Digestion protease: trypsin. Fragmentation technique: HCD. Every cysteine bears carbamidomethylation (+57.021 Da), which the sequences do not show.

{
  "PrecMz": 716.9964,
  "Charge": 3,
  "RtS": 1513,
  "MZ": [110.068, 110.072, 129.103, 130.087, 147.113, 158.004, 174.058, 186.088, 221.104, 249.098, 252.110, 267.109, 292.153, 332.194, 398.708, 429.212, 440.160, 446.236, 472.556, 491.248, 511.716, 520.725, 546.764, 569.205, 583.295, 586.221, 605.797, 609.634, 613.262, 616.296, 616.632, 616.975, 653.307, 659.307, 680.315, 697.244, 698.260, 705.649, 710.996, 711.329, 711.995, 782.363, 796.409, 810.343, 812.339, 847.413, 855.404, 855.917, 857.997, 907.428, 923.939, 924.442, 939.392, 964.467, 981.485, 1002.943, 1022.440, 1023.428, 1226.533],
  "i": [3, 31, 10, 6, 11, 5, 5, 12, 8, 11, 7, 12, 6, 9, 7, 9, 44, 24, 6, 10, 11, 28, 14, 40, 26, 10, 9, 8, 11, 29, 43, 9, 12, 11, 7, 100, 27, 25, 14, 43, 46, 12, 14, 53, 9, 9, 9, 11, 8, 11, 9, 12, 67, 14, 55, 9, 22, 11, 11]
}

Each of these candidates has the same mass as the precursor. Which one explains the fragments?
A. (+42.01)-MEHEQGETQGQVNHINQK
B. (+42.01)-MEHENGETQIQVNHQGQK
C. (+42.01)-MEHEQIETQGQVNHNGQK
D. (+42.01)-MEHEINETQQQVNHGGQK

Final answer: C, (+42.01)-MEHEQIETQGQVNHNGQK. Compare the matched b and y ions: 6 for A, 7 for B, 19 for C and 7 for D.

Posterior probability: 0.99
Peak identities: 110.072 (Imm-H); 129.103 (y1-18); 130.087 (y1-17); 147.113 (y1); 174.058 (b1); 186.088 (internal-QG); 249.098 (internal-EH-18); 252.110 (internal-NH); 267.109 (internal-EH); 292.153 (y5^2); 332.194 (y3); 398.708 (y7^2); 429.212 (y4-17); 440.160 (b3); 446.236 (y4); 491.248 (y9^2); 511.716 (b8-18^2); 520.725 (b8^2); 546.764 (y10-17^2); 569.205 (b4); 583.295 (y5); 605.797 (y11^2); 613.262 (b10^2); 616.296 (y16^3); 616.632 (y16^3 M+1); 680.315 (y6-17); 710.996 (precursor-18^3); 711.329 (precursor-17^3); 796.409 (y7); 810.343 (b6); 855.404 (y15^2); 907.428 (y8-17); 923.939 (y16^2); 924.442 (y16^2 M+1); 939.392 (b7); 964.467 (y9-17); 981.485 (y9); 1022.440 (b8-18); 1023.428 (b8-17)